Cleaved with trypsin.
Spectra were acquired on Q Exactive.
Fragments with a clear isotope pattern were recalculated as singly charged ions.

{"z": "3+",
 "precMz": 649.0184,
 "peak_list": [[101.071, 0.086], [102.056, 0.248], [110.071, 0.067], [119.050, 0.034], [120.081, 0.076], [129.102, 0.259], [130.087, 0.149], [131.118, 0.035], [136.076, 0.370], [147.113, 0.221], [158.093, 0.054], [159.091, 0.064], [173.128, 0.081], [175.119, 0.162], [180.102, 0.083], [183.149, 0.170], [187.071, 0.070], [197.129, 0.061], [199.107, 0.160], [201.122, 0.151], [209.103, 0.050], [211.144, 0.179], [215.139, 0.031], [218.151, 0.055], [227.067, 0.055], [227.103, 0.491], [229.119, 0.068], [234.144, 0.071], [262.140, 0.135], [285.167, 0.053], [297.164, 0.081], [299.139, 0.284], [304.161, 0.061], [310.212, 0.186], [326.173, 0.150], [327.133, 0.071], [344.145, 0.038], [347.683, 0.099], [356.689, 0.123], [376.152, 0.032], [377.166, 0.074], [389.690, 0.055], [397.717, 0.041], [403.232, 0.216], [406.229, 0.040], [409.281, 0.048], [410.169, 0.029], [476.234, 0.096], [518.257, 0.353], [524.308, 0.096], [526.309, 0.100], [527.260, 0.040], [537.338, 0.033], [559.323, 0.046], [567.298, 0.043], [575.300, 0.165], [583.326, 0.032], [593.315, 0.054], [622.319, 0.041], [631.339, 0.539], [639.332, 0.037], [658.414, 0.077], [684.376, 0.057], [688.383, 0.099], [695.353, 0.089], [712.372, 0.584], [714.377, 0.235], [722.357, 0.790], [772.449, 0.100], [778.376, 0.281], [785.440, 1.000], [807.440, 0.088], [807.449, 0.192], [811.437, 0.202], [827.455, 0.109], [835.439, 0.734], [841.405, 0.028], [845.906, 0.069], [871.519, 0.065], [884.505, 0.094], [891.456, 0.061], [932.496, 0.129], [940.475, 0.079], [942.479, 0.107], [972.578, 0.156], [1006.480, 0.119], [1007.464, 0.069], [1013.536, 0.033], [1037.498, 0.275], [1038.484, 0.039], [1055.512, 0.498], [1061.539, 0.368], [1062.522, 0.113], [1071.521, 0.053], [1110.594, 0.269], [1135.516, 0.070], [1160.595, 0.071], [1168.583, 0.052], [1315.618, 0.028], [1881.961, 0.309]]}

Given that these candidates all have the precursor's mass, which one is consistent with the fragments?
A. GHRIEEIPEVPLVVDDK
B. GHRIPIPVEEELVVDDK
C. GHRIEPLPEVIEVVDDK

A, sequence GHRIEEIPEVPLVVDDK. Matched b and y fragment ions: 17 for A, 6 for B and 7 for C.

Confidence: 99%
Identified fragments: 147.11 [y1] | 262.14 [y2] | 377.17 [y3] | 476.23 [y4] | 575.30 [y5] | 688.38 [y6] | 785.44 [y7] | 884.51 [y8] | 1013.54 [y9] | 1110.59 [y10] | 593.32 [b5] | 297.16 [b5++] | 722.36 [b6] | 835.44 [b7] | 932.50 [b8] | 1061.54 [b9] | 1160.60 [b10] | 129.10 [y1-H2O] | 130.09 [y1-NH3] | 891.46 [b16-NH3++] | 807.45 [a7] | 310.21 [internal VPL] | 326.17 [internal PEV] | 409.28 [internal VPLV] | 524.31 [internal PLVVD] | 639.33 [internal PLVVDD] | 102.06 [immonium E] | 110.07 [immonium H]